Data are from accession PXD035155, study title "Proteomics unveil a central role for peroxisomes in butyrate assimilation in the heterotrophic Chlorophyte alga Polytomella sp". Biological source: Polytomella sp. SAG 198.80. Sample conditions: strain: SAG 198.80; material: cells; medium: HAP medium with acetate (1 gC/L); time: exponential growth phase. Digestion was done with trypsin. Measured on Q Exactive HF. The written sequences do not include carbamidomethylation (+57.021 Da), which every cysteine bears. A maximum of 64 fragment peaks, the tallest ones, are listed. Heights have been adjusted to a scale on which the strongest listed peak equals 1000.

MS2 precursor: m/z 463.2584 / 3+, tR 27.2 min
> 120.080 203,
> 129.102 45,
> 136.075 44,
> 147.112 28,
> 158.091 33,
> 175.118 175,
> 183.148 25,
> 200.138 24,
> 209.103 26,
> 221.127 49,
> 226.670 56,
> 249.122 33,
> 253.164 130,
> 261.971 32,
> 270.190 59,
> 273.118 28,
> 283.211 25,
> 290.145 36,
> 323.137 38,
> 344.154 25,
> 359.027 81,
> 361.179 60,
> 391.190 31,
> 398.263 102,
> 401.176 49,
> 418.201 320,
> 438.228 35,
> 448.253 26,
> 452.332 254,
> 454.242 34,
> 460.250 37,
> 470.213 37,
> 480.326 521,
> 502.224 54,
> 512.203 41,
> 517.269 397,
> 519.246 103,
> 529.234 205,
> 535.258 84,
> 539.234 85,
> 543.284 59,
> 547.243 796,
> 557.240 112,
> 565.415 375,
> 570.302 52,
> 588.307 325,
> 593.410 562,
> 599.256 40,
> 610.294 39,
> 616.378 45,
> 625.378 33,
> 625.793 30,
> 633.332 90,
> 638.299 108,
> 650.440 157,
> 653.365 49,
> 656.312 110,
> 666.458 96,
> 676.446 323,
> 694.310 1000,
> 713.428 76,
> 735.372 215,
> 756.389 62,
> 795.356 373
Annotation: 175.118 = y(1)+ +R | 290.145 = y(2)+ +D | 418.201 = y(3)+ +Q | 547.243 = y(4)+ +E | 694.310 = y(5)+ +F | 795.356 = y(6)+ +T | 270.190 = b(2)+ +IR | 480.326 = b(4)+ +PL | 593.410 = b(5)+ +L | 158.091 = y(1)-NH3+ | 273.118 = y(2)-NH3+ | 401.176 = y(3)-NH3+ | 529.234 = y(4)-H2O+ | 253.164 = b(2)-NH3+ | 676.446 = b(6)-H2O+ | 452.332 = a(4)+ | 565.415 = a(5)+ | 221.127 = int. TF-CO | 249.122 = int. TF | 120.080 = imm(F)
Best match: IRPLLTFEQDR (0.99)
PTMs: none
Theoretical neutral mass: 1386.7619 Da
Precursor error: -6.2 ppm
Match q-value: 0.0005